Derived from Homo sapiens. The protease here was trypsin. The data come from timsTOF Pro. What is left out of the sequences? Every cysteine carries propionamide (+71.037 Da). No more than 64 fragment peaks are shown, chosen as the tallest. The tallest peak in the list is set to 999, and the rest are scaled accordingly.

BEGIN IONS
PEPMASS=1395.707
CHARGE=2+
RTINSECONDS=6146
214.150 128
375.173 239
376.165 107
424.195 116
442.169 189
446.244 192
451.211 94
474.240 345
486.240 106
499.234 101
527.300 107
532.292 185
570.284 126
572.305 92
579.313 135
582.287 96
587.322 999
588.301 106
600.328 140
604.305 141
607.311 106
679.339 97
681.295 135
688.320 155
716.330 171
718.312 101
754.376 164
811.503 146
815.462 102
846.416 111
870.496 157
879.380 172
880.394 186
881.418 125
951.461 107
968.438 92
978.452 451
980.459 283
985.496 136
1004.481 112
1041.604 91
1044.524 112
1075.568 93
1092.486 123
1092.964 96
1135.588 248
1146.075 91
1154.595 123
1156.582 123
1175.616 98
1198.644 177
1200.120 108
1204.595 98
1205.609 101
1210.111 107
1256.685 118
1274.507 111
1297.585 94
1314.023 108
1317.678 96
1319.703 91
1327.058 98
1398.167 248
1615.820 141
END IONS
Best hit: unassigned
Precursor neutral mass: 2789.399 Da